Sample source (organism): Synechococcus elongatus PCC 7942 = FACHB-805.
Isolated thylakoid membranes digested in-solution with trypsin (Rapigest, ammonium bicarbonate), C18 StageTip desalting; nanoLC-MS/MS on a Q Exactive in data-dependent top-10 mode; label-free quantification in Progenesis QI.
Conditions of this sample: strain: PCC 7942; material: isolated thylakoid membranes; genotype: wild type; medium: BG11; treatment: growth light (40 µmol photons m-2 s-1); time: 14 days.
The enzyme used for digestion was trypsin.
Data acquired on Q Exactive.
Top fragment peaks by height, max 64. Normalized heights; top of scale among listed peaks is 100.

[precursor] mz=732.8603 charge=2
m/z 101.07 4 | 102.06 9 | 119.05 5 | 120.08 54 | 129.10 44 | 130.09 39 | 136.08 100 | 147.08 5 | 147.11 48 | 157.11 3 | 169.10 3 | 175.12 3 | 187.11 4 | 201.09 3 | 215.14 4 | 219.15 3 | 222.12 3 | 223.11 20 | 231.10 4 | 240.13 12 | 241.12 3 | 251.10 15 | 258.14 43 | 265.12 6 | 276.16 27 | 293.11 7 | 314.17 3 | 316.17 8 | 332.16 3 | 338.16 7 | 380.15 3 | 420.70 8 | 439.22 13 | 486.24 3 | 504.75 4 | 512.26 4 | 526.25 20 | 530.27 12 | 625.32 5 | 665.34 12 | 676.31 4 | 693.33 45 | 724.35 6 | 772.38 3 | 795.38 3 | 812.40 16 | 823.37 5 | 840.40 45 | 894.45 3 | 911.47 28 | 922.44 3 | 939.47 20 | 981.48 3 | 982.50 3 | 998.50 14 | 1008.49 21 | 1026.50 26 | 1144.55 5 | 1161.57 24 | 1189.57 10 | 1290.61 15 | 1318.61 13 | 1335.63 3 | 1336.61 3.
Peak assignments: Imm-E (102.06), Imm-F (120.08), y1-H2O (129.10), y1-NH3 (130.09), Imm-Y (136.08), y1 (147.11), internal-VS-H2O (169.10), internal-VS (187.11), internal-SY-CO (223.11), internal-SY (251.10), y2-H2O (258.14), internal-TY (265.12), y2 (276.16), internal-YE (293.11), b6-H2O^2 (338.16), internal-SYE (380.15), b7^2 (420.70), y3 (439.22), b9-H2O^2 (504.75), b5-H2O (512.26), y4 (526.25), b5 (530.27), y5 (625.32), a6 (665.34), b6-NH3 (676.31), b6 (693.33), parent-NH3^2 (724.35), y6 (772.38), a7 (812.40), b7-NH3 (823.37), b7 (840.40), a8 (911.47), b8-NH3 (922.44), b8 (939.47), a9 (998.50), b9-H2O (1008.49), b9 (1026.50), a10 (1161.57), b10 (1189.57), y11-H2O (1290.61), b11 (1318.61)
Likeliest peptide: RSNATYFVSYEK
Posterior probability: 99%
Other possibilities: none in contention
Modified residues: none
Matched intensity: 90%
Bond coverage: 7 of 11
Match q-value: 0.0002
Neutral mass: 1463.706 Da
Stretches of unproven order: R1-T5